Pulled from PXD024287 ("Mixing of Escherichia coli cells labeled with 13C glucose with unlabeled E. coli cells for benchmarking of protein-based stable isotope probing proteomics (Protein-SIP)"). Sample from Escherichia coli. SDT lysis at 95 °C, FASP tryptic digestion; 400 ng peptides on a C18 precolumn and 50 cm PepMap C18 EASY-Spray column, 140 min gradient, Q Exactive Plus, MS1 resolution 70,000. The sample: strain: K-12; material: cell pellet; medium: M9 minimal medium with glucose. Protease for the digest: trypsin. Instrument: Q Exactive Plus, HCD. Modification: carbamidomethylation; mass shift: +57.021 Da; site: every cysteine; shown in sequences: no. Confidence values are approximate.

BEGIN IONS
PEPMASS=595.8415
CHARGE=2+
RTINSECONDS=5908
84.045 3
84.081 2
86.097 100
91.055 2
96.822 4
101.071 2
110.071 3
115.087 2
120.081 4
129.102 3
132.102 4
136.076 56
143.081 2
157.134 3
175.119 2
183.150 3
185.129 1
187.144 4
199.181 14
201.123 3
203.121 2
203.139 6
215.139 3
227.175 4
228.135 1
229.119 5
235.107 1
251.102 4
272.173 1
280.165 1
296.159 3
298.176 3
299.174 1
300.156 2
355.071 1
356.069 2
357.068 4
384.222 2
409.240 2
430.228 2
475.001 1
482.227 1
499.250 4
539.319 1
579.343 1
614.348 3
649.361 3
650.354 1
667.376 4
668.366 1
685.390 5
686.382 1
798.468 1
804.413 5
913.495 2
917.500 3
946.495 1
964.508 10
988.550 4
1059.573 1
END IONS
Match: LIEQQAVIAAL plus a sodium ion in place of a proton (+21.982 Da), site not determined [weak]
Measured neutral mass: 1189.668 Da
Marked peaks:
86.097 imm(L/I)
199.181 a2
964.508 y9
203.139 y2
804.413 b7
132.102 y1
988.550 b9
227.175 b2
917.500 b8
84.045 imm(Q-NH3)
115.087 internal AA-CO
143.081 internal AA
101.071 imm(Q)
299.174 internal QAV
1059.573 b10
185.129 y2-H2O
946.495 y9-H2O